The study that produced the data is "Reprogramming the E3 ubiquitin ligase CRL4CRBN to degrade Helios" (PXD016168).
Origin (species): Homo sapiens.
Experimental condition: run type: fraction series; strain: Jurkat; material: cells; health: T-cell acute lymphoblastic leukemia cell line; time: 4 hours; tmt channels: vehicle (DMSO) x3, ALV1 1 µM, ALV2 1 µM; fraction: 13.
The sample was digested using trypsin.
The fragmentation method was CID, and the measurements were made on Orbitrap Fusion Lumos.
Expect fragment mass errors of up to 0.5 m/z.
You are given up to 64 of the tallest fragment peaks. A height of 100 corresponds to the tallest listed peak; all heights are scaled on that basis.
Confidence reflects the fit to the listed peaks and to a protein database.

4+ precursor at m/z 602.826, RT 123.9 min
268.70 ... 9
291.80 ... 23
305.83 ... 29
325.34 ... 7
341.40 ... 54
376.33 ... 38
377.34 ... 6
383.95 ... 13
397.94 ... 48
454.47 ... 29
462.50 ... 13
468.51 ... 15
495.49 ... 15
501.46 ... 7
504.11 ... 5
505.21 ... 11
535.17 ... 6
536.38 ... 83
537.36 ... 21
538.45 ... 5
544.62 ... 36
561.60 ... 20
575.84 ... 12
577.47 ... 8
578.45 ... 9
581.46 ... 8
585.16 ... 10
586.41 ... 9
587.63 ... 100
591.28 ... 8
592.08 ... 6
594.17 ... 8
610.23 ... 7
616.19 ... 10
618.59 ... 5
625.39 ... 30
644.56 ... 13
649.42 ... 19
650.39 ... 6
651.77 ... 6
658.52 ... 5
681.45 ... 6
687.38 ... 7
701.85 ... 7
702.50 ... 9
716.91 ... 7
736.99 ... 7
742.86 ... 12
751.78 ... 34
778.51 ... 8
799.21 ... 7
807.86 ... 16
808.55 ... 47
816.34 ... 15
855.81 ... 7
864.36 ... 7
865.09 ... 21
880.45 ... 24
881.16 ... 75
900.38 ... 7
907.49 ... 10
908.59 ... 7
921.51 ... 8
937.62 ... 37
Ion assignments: 376.33 y1, 536.38 y2, 268.70 y2 2+, 649.42 y3, 325.34 y3 2+, 778.51 y4, 616.19 y8 2+, 644.56 y9 2+, 807.86 y12 2+, 610.23 b3, 305.83 b3 2+, 681.45 b4, 341.40 b4 2+, 397.94 b5 2+, 561.60 b8 2+, 658.52 b10 2+, 816.34 b13 2+, 544.62 b13 3+, 880.45 b14 2+, 587.63 b14 3+, 625.39 b15 3+, 454.47 b6 2+ or y5 2+, 468.51 y10 3+ or b11 3+, 751.78 b12 2+ or y11 2+, 907.49 y5 or b6, 377.34 y1 13C, 537.36 y2 13C, 650.39 y3 13C
Possible identities:
- (+229.16)-GWHAIIVDGHSVEELC(+57.02)K(+229.16) (very strong, 99%)
Mods: a TMT 6/10/11-plex tag on the N-terminus, carbamidomethylation on C16 and a TMT 6/10/11-plex tag on K17
Cleavages seen: 10 of 16
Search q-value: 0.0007
Protein match: Transketolase (TKT, P29401)
Residues: 210-226
Protein's organism: Homo sapiens
Observed mass: 2407.275 Da
Peptide ends: one end was not made by the enzyme